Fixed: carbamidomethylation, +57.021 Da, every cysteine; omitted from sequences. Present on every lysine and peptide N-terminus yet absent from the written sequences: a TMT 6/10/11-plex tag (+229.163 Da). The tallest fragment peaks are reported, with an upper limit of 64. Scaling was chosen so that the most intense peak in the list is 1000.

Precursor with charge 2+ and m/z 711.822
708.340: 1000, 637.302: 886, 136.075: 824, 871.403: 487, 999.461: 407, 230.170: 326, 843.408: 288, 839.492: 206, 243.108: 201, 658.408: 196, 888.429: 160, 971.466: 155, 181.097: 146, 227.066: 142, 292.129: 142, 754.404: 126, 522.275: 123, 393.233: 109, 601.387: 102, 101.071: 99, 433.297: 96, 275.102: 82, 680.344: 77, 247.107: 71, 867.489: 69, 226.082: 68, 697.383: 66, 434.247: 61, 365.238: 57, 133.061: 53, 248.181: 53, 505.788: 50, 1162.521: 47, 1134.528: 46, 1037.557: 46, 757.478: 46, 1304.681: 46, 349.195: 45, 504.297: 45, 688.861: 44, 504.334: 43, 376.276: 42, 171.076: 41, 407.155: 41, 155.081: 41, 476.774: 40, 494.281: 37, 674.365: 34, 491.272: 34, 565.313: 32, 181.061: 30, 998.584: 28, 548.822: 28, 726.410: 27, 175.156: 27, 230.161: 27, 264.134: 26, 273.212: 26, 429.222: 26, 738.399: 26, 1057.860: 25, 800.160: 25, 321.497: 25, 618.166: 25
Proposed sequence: YEDAYQYQN
Conf.: very high
PTMs: only the fixed ones
Chemical formula: C61[13C]4H88N13[15N]O22
Monoisotopic mass: 1421.6302 Da
Intensity explained: 67%
Backbone bonds with an ion: 8 of 8
Protein: Regulator of nonsense transcripts 1 (Upf1, Q9EPU0)
Residues: 291-299
Observed mass: 1421.629 Da
Cleavage: one end was not made by the enzyme
Peak annotations:
708.340: 1000 (b4), 637.302: 886 (b3), 136.075: 824 (immonium Y), 871.403: 487 (b5), 999.461: 407 (b6), 230.170: 326 (tag ion), 843.408: 288 (a5), 839.492: 206 (?), 243.108: 201 (y2-18), 658.408: 196 (?), 888.429: 160 (?), 971.466: 155 (a6), 181.097: 146 (?), 227.066: 142 (?), 292.129: 142 (int(YQ)), 754.404: 126 (?), 522.275: 123 (b2), 393.233: 109 (b1), 601.387: 102 (?), 101.071: 99 (immonium Q), 433.297: 96 (?), 275.102: 82 (?), 680.344: 77 (a4), 247.107: 71 (?), 867.489: 69 (?), 226.082: 68 (?), 697.383: 66 (?), 434.247: 61 (?), 365.238: 57 (a1), 133.061: 53 (y1), 248.181: 53 (?), 505.788: 50 (?), 1162.521: 47 (b7), 1134.528: 46 (a7), 1037.557: 46 (?), 757.478: 46 (?), 1304.681: 46 (?), 349.195: 45 (?), 504.297: 45 (?), 688.861: 44 (?), 504.334: 43 (?), 376.276: 42 (?), 171.076: 41 (?), 407.155: 41 (y3-17), 155.081: 41 (?), 476.774: 40 (?), 494.281: 37 (a2), 674.365: 34 (?), 491.272: 34 (?), 565.313: 32 (?), 181.061: 30 (?), 998.584: 28 (?), 548.822: 28 (?), 726.410: 27 (?), 175.156: 27 (?), 230.161: 27 (?), 264.134: 26 (int(YQ-28)), 273.212: 26 (?), 429.222: 26 (?), 738.399: 26 (?), 1057.860: 25 (?), 800.160: 25 (?), 321.497: 25 (?), 618.166: 25 (?)

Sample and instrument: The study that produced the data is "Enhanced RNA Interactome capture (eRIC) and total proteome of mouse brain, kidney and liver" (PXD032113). Sample from Mus musculus. Organ cryosections UV-crosslinked (254 nm) or not, lysed, poly(A) RNPs captured on LNA2.T beads and RNase-eluted; SP3 digestion, TMT10plex labelling, high-pH fractionation; nano-LC C18 on Orbitrap Fusion Lumos, positive DDA. The digesting enzyme was trypsin. Data were collected on Orbitrap Fusion Lumos.